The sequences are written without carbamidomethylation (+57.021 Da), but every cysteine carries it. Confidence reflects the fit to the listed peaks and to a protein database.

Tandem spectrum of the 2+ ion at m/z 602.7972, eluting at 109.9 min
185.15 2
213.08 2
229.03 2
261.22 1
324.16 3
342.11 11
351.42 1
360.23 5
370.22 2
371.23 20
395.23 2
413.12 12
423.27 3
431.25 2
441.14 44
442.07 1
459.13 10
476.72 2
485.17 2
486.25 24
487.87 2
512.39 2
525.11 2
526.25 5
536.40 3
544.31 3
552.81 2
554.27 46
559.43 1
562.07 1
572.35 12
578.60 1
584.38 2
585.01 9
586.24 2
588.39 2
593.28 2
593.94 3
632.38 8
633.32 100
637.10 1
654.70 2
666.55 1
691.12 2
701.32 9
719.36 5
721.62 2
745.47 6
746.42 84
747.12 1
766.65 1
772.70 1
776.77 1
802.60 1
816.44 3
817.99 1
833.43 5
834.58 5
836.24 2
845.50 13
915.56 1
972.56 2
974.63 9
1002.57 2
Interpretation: ETEVIFDWR[+10.0083]
Assignment confidence: near certain, 99%
Lower-ranked matches: none found
Calculated mass: 1203.5800 Da
Precursor error: -0.1 ppm
Bonds covered: 6 of 8
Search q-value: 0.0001
Neutral mass: 1203.580 Da
Order taken from the database: E1-T2, W8-R9
Annotated peaks: 213.08 b2-H2O+, 342.11 b3-H2O+, 360.23 b3+, 371.23 y2+, 423.27 y6++, 441.14 b4-H2O+, 442.07 b4-H2O+ 13C, 459.13 b4+, 486.25 y3+, 544.31 a5+, 554.27 b5-H2O+, 572.35 b5+, 593.94 precursor-H2O++, 633.32 y4+, 701.32 b6-H2O+, 719.36 b6+, 746.42 y5+, 816.44 b7-H2O+, 845.50 y6+, 974.63 y7+

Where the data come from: Organism: Staphylococcus aureus subsp. aureus str. Newman. Enzyme: trypsin. Fragmented using CID. The fragment scans are low resolution (about ±0.5 m/z).